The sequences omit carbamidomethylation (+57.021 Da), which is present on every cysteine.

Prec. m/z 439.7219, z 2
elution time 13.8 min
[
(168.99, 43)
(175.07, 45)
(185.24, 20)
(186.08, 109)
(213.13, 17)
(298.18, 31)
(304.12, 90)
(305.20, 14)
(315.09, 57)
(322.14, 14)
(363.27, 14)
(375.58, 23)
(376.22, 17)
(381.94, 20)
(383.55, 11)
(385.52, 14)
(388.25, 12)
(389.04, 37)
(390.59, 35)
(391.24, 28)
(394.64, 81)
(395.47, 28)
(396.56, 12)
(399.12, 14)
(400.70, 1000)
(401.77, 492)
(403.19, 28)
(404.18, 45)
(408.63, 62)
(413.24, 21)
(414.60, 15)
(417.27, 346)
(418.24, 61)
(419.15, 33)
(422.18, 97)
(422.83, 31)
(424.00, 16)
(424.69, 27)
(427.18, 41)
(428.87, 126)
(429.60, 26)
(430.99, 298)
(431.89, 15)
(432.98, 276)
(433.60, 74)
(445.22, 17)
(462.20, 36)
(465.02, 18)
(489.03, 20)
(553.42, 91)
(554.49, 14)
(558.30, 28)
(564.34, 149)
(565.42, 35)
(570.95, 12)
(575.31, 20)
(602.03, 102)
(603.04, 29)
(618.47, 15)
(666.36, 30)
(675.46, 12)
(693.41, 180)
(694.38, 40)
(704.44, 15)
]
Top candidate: ANEFLER
Posterior probability: 99%
Molecular formula: C38H59N11O13
Monoisotopic mass: 877.4294 Da
Intensity explained: 34%
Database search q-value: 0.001
Protein: Uncharacterized protein (Tb11.02.3180, Q385L8)
Order taken from the database: none
Ions assigned: [(168.99, "b2-NH3+"), (175.07, "y1+"), (186.08, "b2+"), (298.18, "b3-NH3+"), (304.12, "y2+"), (315.09, "b3+"), (404.18, "y6++"), (417.27, "y3+"), (418.24, "y3+ iso1"), (430.99, "precursor-H2O++"), (462.20, "b4+"), (558.30, "b5-NH3+"), (564.34, "y4+"), (565.42, "y4+ iso1"), (575.31, "b5+"), (693.41, "y5+"), (694.38, "y5+ iso1")]

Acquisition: Organism of origin: Trypanosoma brucei brucei TREU927. The sample: strain: TREU927; material: affinity-purified mitoribosomal small subunit assembly intermediate. Proteins were cut into peptides with trypsin. Tandem mass spectra were obtained on LTQ Orbitrap Elite. Fragment masses are of low resolution, good to about 0.5 m/z.